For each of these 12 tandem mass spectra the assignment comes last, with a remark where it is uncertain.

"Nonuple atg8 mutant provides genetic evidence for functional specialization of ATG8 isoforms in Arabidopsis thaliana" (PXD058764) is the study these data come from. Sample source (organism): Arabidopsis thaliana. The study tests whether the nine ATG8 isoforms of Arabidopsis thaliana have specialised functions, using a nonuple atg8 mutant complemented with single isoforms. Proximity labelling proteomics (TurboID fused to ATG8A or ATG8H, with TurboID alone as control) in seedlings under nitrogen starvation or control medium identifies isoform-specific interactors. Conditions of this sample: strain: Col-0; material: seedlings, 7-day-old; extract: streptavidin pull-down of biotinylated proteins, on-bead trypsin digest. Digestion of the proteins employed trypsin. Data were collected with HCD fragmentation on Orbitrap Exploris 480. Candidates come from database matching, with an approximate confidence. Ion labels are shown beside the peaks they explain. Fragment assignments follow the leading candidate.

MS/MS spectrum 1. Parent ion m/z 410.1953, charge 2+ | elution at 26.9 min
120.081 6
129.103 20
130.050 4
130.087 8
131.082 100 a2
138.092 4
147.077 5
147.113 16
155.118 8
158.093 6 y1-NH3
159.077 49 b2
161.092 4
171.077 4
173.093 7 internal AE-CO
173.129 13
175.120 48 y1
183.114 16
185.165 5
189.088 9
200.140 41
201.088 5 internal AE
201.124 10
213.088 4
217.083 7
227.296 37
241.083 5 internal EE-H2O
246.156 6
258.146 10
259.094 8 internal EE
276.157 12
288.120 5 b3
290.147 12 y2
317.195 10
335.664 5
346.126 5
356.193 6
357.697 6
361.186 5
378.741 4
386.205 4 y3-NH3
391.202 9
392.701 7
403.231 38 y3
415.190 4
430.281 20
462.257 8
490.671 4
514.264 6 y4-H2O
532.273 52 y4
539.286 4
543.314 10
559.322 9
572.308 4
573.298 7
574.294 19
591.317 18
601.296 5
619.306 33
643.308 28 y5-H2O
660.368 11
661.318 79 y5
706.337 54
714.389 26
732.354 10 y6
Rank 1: SAEELDR
Estimated confidence: 0.95
Not ruled out: n/a
Error: -1.2 ppm; Matched intensity: 46%

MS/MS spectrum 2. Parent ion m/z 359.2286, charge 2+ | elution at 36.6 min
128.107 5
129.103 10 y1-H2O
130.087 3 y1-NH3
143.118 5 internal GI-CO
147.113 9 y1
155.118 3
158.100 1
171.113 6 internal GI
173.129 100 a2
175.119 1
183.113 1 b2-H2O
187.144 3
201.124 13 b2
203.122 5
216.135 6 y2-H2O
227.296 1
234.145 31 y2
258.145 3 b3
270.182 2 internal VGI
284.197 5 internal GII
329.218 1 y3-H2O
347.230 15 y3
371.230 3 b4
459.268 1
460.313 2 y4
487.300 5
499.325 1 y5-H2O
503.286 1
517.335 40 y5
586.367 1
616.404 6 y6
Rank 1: TVGIISK
Estimated confidence: 0.95
Not ruled out: n/a
Error: -0.8 ppm; Matched intensity: 90%

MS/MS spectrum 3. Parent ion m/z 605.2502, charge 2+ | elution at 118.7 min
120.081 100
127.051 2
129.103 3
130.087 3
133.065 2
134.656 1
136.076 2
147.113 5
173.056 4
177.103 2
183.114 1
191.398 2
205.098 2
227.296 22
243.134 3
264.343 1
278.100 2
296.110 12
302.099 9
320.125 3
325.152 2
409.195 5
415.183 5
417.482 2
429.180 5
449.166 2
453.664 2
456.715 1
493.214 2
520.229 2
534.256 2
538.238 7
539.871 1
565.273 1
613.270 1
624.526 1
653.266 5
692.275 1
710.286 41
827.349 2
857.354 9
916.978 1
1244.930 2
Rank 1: no reliable match

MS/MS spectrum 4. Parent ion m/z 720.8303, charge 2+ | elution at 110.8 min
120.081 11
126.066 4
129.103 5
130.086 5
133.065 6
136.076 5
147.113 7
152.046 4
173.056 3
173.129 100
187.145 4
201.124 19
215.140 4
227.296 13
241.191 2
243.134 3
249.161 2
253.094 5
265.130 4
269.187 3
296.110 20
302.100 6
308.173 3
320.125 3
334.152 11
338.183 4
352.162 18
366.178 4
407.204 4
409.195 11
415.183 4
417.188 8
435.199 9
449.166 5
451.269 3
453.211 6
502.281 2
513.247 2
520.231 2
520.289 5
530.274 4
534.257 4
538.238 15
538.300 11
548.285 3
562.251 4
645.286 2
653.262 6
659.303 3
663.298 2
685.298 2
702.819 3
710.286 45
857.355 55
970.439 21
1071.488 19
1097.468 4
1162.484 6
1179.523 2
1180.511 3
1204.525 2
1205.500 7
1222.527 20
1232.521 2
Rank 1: unknown

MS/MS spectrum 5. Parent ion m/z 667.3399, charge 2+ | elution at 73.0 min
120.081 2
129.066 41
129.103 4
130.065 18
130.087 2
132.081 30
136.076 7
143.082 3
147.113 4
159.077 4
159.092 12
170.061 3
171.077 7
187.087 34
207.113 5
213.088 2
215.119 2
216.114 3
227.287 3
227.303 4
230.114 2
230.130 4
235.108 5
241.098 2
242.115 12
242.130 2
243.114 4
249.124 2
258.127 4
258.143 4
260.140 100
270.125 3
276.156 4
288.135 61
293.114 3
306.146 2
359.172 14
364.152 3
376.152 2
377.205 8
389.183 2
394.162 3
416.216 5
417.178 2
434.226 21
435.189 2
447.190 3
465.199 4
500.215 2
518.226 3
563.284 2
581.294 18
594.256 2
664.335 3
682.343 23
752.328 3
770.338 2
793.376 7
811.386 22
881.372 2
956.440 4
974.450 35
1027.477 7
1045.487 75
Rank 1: no peptide assigned

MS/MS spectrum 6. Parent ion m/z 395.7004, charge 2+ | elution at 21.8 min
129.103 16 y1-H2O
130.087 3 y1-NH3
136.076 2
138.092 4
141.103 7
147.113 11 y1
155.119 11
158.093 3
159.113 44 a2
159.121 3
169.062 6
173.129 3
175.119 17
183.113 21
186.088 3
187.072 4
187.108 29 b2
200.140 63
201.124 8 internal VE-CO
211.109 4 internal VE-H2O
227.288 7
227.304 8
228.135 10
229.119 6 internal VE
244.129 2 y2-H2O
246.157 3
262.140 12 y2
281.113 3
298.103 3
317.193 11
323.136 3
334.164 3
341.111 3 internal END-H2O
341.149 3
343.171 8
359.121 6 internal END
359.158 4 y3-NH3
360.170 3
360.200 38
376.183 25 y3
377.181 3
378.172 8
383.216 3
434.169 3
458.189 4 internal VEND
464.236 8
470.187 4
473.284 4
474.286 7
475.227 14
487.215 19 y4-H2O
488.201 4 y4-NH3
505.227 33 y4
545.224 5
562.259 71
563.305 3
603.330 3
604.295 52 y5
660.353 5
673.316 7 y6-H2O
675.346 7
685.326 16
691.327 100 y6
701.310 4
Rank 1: VSVENDK
Estimated confidence: 0.98
Not ruled out: n/a
Error: -0.8 ppm; Matched intensity: 49%

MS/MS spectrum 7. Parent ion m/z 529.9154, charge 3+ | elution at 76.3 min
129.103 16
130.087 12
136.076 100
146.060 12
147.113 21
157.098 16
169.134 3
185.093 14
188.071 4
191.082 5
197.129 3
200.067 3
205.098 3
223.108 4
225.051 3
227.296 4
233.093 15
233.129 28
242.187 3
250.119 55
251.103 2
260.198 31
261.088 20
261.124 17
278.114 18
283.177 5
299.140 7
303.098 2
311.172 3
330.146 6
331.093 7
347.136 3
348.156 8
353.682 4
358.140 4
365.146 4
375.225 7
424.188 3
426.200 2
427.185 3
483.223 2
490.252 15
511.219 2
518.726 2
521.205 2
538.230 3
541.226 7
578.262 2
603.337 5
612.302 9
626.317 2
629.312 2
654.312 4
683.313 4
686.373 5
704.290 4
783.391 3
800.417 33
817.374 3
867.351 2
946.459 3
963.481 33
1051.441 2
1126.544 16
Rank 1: no confident match

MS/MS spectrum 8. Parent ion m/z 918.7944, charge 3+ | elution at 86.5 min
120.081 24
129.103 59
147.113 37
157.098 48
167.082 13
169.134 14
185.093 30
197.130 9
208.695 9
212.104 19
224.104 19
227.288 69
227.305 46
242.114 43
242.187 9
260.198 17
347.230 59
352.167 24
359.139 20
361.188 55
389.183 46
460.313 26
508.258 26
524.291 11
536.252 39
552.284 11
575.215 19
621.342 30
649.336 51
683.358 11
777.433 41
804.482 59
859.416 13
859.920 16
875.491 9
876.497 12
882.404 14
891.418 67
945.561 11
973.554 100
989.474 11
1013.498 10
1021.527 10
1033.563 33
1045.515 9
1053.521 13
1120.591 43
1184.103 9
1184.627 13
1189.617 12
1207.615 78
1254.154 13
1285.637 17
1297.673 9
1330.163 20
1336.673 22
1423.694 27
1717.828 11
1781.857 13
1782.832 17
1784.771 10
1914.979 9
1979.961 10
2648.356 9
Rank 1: unassigned

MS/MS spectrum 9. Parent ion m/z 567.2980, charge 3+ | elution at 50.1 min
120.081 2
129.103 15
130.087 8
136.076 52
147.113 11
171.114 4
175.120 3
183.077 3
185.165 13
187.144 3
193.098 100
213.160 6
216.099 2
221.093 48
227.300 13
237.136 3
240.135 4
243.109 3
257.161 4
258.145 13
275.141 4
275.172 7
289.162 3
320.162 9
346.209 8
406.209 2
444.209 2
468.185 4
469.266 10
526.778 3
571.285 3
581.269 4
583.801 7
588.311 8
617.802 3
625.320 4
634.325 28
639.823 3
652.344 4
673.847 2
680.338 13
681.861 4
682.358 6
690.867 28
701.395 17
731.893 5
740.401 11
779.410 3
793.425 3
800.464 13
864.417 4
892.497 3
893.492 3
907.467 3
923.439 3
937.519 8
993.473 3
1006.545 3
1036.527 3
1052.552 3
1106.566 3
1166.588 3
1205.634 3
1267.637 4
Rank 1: unassigned

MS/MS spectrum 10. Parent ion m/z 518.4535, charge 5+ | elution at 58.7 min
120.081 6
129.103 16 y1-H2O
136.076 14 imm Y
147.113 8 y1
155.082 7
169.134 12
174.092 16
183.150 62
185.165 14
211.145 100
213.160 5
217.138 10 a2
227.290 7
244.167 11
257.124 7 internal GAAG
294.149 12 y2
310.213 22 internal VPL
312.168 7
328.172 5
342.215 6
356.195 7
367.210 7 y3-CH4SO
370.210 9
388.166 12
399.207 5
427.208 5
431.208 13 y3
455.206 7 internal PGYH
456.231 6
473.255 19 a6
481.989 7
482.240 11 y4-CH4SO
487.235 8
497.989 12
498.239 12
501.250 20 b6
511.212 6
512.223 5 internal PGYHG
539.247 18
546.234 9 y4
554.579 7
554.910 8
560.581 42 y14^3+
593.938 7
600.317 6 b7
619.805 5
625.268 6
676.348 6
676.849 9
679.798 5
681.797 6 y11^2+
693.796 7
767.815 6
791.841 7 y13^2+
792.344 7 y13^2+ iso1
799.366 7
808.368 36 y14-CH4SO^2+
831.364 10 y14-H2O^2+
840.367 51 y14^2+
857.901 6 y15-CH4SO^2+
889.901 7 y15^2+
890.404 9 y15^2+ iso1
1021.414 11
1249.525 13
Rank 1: IMGAAGVPLVPGYHGHEQDIDHM(+15.99)K
Estimated confidence: 0.90
Not ruled out: n/a
Error: -0.0 ppm; Matched intensity: 44%

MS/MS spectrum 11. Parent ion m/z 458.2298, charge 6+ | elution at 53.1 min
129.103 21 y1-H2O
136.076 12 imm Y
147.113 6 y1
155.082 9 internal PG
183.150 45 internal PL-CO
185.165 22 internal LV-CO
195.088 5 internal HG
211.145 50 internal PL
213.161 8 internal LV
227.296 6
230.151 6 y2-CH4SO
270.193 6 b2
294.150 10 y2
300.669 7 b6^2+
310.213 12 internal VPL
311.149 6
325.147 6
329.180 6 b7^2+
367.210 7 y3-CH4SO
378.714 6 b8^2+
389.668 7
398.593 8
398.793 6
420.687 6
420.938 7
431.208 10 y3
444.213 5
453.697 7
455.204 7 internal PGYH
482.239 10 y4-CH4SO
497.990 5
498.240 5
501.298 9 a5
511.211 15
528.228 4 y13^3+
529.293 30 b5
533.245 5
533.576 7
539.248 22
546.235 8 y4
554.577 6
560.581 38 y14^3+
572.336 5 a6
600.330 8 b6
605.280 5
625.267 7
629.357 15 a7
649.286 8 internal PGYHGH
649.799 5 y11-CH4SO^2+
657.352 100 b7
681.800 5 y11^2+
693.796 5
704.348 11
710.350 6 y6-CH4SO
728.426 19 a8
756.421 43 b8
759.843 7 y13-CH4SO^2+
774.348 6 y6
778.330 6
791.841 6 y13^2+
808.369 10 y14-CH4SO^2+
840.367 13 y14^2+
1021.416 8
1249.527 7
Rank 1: RIMGAAGVPLVPGYHGHEQDIDHM(+15.99)K
Estimated confidence: 0.99
Not ruled out: n/a
Error: +1.0 ppm; Matched intensity: 78%

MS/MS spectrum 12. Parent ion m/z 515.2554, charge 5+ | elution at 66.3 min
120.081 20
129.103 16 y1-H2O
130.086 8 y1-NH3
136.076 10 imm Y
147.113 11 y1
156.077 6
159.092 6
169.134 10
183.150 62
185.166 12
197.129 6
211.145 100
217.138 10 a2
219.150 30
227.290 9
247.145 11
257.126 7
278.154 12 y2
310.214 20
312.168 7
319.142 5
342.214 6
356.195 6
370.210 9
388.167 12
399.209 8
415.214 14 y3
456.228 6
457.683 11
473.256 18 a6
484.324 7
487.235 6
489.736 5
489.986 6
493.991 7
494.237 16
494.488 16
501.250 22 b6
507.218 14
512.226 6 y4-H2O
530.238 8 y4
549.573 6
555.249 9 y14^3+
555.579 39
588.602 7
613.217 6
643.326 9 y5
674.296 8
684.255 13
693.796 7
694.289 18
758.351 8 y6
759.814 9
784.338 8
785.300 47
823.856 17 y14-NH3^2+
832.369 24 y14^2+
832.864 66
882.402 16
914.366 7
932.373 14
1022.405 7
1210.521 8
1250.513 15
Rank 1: IMGAAGVPLVPGYHGHEQDIDHMK
Estimated confidence: 0.90
Not ruled out: n/a
Error: +1.7 ppm; Matched intensity: 21%